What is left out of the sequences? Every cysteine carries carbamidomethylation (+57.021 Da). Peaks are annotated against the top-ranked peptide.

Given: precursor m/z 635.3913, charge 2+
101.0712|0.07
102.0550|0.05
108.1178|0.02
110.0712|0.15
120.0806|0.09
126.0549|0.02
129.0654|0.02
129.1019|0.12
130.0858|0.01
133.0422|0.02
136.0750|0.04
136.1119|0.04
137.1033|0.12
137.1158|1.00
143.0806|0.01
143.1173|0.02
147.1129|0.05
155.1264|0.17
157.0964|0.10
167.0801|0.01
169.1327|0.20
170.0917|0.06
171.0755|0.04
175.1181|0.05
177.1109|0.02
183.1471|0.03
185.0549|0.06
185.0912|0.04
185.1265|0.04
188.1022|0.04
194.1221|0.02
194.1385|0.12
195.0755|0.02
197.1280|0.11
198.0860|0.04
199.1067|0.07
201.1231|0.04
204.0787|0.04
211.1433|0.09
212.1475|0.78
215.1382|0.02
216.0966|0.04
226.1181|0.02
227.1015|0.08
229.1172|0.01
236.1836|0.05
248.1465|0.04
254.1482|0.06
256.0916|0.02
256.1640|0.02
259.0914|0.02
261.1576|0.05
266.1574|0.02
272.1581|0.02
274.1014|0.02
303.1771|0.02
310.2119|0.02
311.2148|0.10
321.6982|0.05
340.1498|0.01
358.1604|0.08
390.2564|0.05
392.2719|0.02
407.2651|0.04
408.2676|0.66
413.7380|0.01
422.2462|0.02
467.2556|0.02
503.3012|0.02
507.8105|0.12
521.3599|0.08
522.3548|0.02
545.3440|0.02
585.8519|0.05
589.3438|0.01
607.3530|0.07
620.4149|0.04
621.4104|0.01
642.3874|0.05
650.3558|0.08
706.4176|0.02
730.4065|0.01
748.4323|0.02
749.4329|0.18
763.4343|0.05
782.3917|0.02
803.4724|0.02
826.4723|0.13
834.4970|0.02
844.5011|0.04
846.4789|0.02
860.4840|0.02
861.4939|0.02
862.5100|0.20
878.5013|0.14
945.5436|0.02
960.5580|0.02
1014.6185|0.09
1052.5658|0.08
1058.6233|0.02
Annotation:
- 102.0550: immonium E
- 129.1019: a2
- 137.1158: y1-18
- 155.1264: y1
- 157.0964: b2
- 169.1327: internal PV-28
- 183.1471: internal LP-28
- 194.1385: y2-18
- 197.1280: internal PV
- 201.1231: internal EV-28
- 211.1433: internal LP
- 212.1475: y2
- 229.1172: internal EV
- 236.1836: internal VK[Label:13C(6)15N(2)]
- 248.1465: internal K[Label:13C(6)15N(2)]E-18
- 254.1482: internal PVG
- 256.1640: b3
- 259.0914: internal EE
- 266.1574: internal K[Label:13C(6)15N(2)]E
- 310.2119: internal VLP
- 311.2148: y3
- 340.1498: internal EEV-18
- 358.1604: internal EEV
- 390.2564: y4-18
- 392.2719: b4
- 408.2676: y4
- 422.2462: internal GVK[Label:13C(6)15N(2)]E
- 503.3012: b5-18
- 507.8105: y9^2+
- 585.8519: y11^2+
- 620.4149: y6
- 650.3558: b6
- 749.4329: b7
- 844.5011: b8-18
- 860.4840: y8-18
- 862.5100: b8
- 878.5013: y8
- 1014.6185: y9
- 1058.6233: b10
ID: VGVK[Label:13C(6)15N(2)]EEVLPVGK[Label:13C(6)15N(2)] (prob. 99%)
PTMs: a heavy SILAC label on K4 and a heavy SILAC label on K12
Elemental formula: C45[13C]12H100N10[15N]4O17
Calculated monoisotopic mass: 1268.7675 Da
Precursor error: +0.4 ppm
Matched intensity: 68%
Bond coverage: 10 of 11
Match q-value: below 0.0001
Protein: Proliferation marker protein Ki-67 (MKI67, P46013)
Neutral mass: 1268.768 Da
Order not shown by the fragments: none

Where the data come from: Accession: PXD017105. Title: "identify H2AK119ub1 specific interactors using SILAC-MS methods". Source organism: Homo sapiens. Digestion was done with trypsin. For these measurements the instrument was Q Exactive and fragmentation was done by HCD.